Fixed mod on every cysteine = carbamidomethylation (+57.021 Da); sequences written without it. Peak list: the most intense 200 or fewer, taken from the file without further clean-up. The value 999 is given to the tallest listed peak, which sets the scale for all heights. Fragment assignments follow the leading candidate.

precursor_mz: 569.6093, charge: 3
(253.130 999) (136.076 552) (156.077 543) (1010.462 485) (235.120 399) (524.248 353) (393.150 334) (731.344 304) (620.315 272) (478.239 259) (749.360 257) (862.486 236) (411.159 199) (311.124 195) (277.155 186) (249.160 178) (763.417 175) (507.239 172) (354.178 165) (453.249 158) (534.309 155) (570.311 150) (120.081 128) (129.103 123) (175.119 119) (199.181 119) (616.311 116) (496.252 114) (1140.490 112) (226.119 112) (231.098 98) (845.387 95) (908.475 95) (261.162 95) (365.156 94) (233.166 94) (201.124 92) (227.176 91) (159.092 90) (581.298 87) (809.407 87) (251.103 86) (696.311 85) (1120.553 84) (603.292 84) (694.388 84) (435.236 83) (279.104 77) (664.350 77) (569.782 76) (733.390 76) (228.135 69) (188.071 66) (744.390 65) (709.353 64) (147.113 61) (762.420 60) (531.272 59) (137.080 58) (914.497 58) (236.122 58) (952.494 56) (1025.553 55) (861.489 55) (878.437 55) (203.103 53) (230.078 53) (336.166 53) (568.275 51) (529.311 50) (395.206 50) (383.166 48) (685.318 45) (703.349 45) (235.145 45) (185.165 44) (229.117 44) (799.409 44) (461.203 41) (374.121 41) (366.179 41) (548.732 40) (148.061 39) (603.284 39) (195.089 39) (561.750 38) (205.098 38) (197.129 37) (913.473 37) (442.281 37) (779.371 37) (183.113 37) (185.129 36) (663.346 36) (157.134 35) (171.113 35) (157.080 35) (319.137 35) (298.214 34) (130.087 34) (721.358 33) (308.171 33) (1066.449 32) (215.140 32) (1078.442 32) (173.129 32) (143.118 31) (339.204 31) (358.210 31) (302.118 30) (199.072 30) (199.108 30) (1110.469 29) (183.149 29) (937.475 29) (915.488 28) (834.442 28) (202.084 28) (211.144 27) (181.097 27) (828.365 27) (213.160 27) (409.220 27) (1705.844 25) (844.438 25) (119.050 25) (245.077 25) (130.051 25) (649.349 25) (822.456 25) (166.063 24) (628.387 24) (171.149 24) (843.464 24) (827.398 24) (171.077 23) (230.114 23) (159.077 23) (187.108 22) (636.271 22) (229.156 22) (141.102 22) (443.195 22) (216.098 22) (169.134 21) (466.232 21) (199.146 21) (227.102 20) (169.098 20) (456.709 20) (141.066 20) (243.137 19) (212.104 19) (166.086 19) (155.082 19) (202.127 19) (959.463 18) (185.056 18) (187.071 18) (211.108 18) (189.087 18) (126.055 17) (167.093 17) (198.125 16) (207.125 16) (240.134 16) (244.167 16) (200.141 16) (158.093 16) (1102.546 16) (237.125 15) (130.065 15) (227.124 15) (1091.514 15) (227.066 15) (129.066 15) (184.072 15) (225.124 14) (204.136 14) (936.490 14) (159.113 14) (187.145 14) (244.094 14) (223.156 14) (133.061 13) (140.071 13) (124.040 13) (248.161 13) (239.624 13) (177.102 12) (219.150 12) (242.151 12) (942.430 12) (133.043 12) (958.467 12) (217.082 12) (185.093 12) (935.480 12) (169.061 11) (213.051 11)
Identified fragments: 156.08: y1 +H; 253.13: y2 +P; 354.18: y3 +T; 453.25: y4 +V; 616.31: y5 +Y; 731.34: y6 +D; 845.39: y7 +N; 958.47: y8 +L; 217.08: b2 +ES; 411.16: b4 +GH; 524.25: b5 +I; 749.36: b7 +PQ; 1091.51: b10 +LND; 235.12: y2-H2O; 336.17: y3-H2O; 435.24: y4-H2O; 199.07: b2-H2O; 393.15: b4-H2O; 603.29: b6-H2O; 366.18: b7-H2O^2+; 844.44: b8-H2O; 959.46: b9-NH3; 189.09: a2; 383.17: a4; 496.25: a5; 308.17: internal GHI; 339.20: internal IPQ; 395.21: internal SGHI; 568.28: internal PQLND; 136.08: imm Y; 137.08: imm Y isotope; 157.08: y1 isotope; 236.12: y2-H2O isotope; 237.13: y2-H2O 2nd isotope
Top candidate: ESGHIPQLNDYVTPH
Reliability: confident, 99%
Mods: none | Formula: C75H111N21O25 | Calculated monoisotopic mass: 1705.8060 Da | Bond coverage: 11 of 14 | Protein's organism: Sordaria macrospora | Termini: one end was not made by the enzyme

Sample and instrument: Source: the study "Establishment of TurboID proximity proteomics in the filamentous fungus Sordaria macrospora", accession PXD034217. The sample originates from Sordaria macrospora. Sample details: material: mycelium; medium: Sordaria Westergaard's medium with 50 nM biotin and 40 mg/L arginine; time: 4 days growth; treatment: biotin boost 10 µM, 30 min; extract: biotin affinity purification (Strep-Tactin). Enzyme: trypsin. Instrument used: Q Exactive HF. The software merged each recognised isotope cluster into one peak at charge 1.